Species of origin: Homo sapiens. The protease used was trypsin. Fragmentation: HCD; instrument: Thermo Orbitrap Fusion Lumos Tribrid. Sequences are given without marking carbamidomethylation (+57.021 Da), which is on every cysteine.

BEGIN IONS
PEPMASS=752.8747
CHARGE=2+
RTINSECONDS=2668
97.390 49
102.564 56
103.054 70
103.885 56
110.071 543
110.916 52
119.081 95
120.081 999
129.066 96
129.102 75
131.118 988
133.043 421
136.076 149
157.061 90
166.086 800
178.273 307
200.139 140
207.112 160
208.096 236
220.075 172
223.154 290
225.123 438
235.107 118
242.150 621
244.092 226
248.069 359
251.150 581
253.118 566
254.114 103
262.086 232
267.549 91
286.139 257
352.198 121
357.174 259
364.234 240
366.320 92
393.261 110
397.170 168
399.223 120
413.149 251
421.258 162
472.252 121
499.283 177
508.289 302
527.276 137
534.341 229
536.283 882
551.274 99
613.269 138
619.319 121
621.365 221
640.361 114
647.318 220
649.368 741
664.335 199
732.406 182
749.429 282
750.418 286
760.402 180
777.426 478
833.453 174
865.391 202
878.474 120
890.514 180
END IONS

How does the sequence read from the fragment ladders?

With m/z 752.8747 and charge 2+, the precursor has a neutral mass of 1503.735 Da.

With water plus a proton (19.018) as the starting point, the y ladder from the C-terminus reads:
y1 166.086: +147.068 = F
y2 253.118: +87.032 = S
y3 413.149: +160.031 = C(+57.02)
y(n) 865.391: +452.242 = an unresolved gap
Subtract the last y ion from the whole peptide (MH+): 639.35 = an unresolved gap

b series | from N-terminus | start H+ (1.007):
b2 242.150: +241.143 = a gap that may be L/I + Q (this step gives no order)
b3 357.174: +115.024 = D
b5 527.276: +170.102 = a gap that may be A + V, or G + L/I (this step gives no order)
b6 640.361: +113.085 = L/I
b7 777.426: +137.065 = H
b8 890.514: +113.088 = L/I

b 890.514 plus y 413.149 differs from the neutral mass plus two protons by 202.09 = a gap that may be A + M, or T + T (this step gives no order)

Reading, N- to C-terminus: [241.143]D[170.102]LHL[202.09]CSF (unresolved stretches are given as masses). L = Leu or Ile.

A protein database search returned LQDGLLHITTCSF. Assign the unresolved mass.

LQ weighs 241.143, for the gap of 241.143.
GL weighs 170.106, for the gap of 170.102.
TT weighs 202.095, for the gap of 202.09.
Whole peptide: calculated 1503.739 Da, measured 1503.735.

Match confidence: 99%
Identified fragments:
* 166.09 = y1
* 253.12 = y2
* 413.15 = y3
* 865.39 = y7
* 242.15 = b2
* 357.17 = b3
* 527.28 = b5
* 640.36 = b6
* 777.43 = b7
* 890.51 = b8
* 235.11 = y2-18
* 225.12 = b2-17
* 397.17 = b4-17
* 760.40 = b7-17
* 749.43 = a7
* 286.14 = internal DGL
* 352.20 = internal HIT
* 364.23 = internal LLH
* 399.22 = internal DGLL
* 421.26 = internal GLLH
* 110.07 = Imm-H
* 120.08 = Imm-F
* 133.04 = Imm-C(cam)